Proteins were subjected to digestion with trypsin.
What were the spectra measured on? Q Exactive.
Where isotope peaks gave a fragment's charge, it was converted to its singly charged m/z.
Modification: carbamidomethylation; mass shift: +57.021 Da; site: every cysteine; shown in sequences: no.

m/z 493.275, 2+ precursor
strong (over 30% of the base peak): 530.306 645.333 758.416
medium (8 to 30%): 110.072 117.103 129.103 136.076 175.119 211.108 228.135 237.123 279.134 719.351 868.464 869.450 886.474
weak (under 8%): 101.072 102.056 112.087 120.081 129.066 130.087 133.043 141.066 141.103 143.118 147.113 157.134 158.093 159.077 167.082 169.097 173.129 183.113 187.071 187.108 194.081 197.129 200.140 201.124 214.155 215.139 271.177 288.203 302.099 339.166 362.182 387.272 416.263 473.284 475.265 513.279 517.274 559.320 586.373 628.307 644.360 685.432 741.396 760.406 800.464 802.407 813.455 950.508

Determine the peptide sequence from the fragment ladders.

The precursor's neutral mass is 984.535 Da, given m/z 493.275 and charge 2+.

Reading from the C-terminal end, the y series starts at water plus a proton (19.018):
y1 175.119: +156.101 = R
y2 288.203: +113.084 = L/I
y3 416.263: +128.060 = Q
y4 530.306: +114.043 = N
y5 645.333: +115.027 = D
y6 758.416: +113.083 = L/I
y7 886.474: +128.058 = Q
From the end of the y ladder to the whole peptide (MH+): 99.07 = V

Record: peptide VQLDNQLR, matched; mass 984.535 Da, calculated. Telling L from I takes more than these masses.

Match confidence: very strong, 99%
What each peak is: 175.119 is y1+ | 288.203 is y2+ | 416.263 is y3+ | 530.306 is y4+ | 645.333 is y5+ | 758.416 is y6+ | 886.474 is y7+ | 228.135 is b2+ | 158.093 is y1-NH3+ | 271.177 is y2-NH3+ | 513.279 is y4-NH3+ | 628.307 is y5-NH3+ | 741.396 is y6-NH3+ | 868.464 is y7-H2O+ | 869.450 is y7-NH3+ | 211.108 is b2-NH3+ | 200.140 is a2+ | 101.072 is Q immonium | 112.087 is R-NH3 immonium